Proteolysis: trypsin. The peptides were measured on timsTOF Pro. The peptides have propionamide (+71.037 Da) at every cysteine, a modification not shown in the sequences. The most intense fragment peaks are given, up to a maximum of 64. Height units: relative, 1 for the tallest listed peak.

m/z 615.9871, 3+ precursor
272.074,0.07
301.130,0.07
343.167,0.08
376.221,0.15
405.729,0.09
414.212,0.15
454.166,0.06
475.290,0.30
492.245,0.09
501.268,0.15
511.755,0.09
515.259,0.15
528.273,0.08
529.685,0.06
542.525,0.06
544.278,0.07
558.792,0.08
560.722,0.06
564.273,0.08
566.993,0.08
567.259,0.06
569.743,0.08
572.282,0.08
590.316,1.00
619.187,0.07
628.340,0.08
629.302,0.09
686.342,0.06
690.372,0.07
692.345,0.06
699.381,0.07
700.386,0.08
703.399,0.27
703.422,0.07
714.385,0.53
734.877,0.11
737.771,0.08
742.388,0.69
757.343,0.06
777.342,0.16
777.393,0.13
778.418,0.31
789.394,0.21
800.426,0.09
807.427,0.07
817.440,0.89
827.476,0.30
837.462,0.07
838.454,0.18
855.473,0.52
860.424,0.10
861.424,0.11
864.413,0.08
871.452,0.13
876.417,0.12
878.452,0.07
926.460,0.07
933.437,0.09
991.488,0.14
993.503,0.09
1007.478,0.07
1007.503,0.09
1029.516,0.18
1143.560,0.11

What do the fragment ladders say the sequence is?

A neutral mass of 1844.939 Da follows from the precursor at m/z 615.9871 with charge 3+.

y fragments, read from the C-terminus, starting with one water and one proton (19.018):
y(n) 376.221: +357.203 = unidentified residues
y(n) 475.290: +99.069 = V
y(n) 590.316: +115.026 = D
y(n) 703.399: +113.083 = L/I
y(n) 817.440: +114.041 = N
y(n) 991.488: +174.048 = C(+71.04)
From the final y ion to the full peptide (MH+): 854.46 = unidentified residues

The b series is read from the N-terminus and starts from a proton (1.007):
b(n) 414.212: +413.205 = unidentified residues
b(n) 515.259: +101.047 = T
b(n) 628.340: +113.081 = L/I
b(n) 742.388: +114.048 = N
b(n) 855.473: +113.085 = L/I
b(n) 1029.516: +174.043 = C(+71.04)
b(n) 1143.560: +114.044 = N

What the steps support is [413.205 Da]TLNLCNLDV[357.203 Da]; they leave the rest open. Any L could be I.

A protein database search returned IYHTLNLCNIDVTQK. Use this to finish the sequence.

Gap 413.205 -> IYH (413.206)
Gap 357.203 -> TQK (357.201)
The whole peptide comes to 1844.945 Da, against 1844.939 measured.

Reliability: firm
Ions assigned:
- 301.130: int. YH
- 376.221: y(3)
- 414.212: b(3)
- 475.290: y(4)
- 515.259: b(4)
- 544.278: y(9)-17^2+
- 572.282: b(9)^2+
- 590.316: y(5)
- 628.340: b(5)
- 686.342: b(11)^2+
- 703.399: y(6)
- 742.388: b(6)
- 777.393: b(13)-18^2+
- 800.426: y(7)-17
- 817.440: y(7)
- 827.476: a(7)
- 837.462: b(7)-18
- 838.454: b(7)-17
- 855.473: b(7)
- 991.488: y(8)
- 1029.516: b(8)
- 1143.560: b(9)